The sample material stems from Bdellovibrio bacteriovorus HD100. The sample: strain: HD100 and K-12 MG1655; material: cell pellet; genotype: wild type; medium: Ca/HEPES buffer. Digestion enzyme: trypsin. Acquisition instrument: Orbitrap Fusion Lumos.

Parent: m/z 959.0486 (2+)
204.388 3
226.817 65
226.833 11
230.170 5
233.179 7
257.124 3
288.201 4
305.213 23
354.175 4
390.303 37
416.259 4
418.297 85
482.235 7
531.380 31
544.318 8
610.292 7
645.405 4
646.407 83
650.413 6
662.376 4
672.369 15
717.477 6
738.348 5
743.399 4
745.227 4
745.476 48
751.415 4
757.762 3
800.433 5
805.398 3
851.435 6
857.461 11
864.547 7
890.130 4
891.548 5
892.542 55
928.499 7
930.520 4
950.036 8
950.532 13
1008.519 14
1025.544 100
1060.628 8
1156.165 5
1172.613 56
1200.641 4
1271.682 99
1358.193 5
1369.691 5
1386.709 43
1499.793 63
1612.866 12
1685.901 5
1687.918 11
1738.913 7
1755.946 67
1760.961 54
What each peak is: 1025.54 = y9, 1271.68 = y11, 418.30 = b1, 646.41 = b3, 1499.79 = y13, 1172.61 = y10, 892.54 = b5, 745.48 = b4, 1386.71 = y12, 390.30 = a1, 531.38 = b2, 305.21 = cleaved tag, 1008.52 = y9-17, 950.53 = p-17^2+, 1612.87 = b12-17, 857.46 = y7, 544.32 = y4, 1060.63 = b7, 950.04 = p-18^2+, 482.24 = internal PAGQQ, 864.55 = a5, 928.50 = y8, 610.29 = internal PAGQQQ, 717.48 = a4, 1369.69 = y12-17, 800.43 = y6, 354.18 = internal PAGQ, 288.20 = y2, 416.26 = y3, 257.12 = internal QQ
Best match: (+304.21)-IIDVFPAGQQQQIR (99%)
Mods: a TMTpro tag on the N-terminus
Chemical formula: C80[13C]7H142N22[15N]2O24
Calculated mass: 1916.0804 Da
Explained intensity: 73%
Bonds covered: 11 of 13
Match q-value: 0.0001
Species: Bdellovibrio bacteriovorus
Measured neutral mass: 1916.083 Da